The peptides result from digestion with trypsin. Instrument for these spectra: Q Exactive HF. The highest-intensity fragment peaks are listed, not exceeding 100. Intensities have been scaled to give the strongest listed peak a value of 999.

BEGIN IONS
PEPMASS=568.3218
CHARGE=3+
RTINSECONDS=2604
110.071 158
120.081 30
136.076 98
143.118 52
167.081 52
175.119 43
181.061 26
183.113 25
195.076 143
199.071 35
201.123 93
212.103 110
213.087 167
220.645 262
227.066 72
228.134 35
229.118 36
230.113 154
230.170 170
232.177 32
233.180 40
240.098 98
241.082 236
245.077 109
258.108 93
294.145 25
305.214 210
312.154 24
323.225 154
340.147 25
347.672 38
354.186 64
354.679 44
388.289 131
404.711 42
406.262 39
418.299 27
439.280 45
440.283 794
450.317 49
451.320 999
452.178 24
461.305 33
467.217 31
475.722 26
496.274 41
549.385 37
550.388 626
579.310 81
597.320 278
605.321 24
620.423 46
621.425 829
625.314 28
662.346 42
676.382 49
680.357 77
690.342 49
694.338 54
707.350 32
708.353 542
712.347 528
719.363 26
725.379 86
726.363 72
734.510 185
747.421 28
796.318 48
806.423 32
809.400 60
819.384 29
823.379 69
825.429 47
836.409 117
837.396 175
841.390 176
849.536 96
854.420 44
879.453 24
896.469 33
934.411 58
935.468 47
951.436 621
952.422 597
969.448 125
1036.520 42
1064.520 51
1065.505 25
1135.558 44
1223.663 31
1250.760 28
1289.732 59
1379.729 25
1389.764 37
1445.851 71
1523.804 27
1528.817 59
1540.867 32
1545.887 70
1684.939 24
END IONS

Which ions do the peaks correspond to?
y1 +K[+304.2071] 451.320
y2 +V 550.388
y3 +A 621.425
y4 +I 734.510
y5 +D 849.536
b3 +[+304.2071]-QEY 725.379
b4 +E 854.420
b5 +D 969.448
b3-NH3 708.353
b4-H2O 836.409
b4-NH3 837.396
b5-H2O 951.436
b5-NH3 952.422
b6-H2O 1064.520
b6-NH3 1065.505
b7-H2O 1135.558
int(DI-CO) 201.123
int(ED-H2O) 227.066
int(DI) 229.118
int(ED) 245.077
Y immonium 136.076
whole tag 305.214

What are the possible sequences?
1) [+304.2071]-QEYEDIAVK[+304.2071] 0.99

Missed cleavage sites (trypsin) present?
It has none.